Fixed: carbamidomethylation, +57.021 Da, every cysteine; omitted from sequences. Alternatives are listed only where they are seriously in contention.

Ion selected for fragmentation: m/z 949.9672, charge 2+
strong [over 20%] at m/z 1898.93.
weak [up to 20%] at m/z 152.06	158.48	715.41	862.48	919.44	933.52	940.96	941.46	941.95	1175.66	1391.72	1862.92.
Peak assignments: 715.41: y6; 862.48: y7 +F; 933.52: y8 +A; 1175.66: y10 +NK; 940.96: precursor-H2O(2+); 941.46: precursor-NH3(2+); 1898.93: precursor
Putative peptide: SSMTTTDNKAFLNELAR
Confidence: fairly high, 90%
Chemical formula: C79H131N23O29S
Monoisotopic mass: 1897.9204 Da
Mass error: -0.3 ppm
Intensity explained: 93%
Bond coverage: 4 of 16
From protein: Quinone-dependent D-lactate dehydrogenase (dld, P06149)
Protein's organism: Escherichia coli
Order not fixed by the main ion series: S1-D7, N8-K9, L12-R17

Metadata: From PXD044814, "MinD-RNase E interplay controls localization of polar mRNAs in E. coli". The sample material stems from Escherichia coli. The study asks which proteins localize E. coli mRNAs to the cell poles. Polar transcripts tagged with MS2 binding sites, or an untagged binding-site control, were expressed in a minicell-producing strain. Proteins bound to MS2-GFP were pulled down from purified minicells with anti-GFP and identified by LC-MS/MS. Conditions of this sample: strain: chi1488 (minicell-producing); material: minicells (cell poles); extract: anti-GFP pull-down of MS2-GFP-bound RNA, on-bead tryptic digest. The digest was prepared with trypsin. Mass spectrometer used: Q Exactive Plus. Fragments with a clear isotope pattern were recalculated as singly charged ions.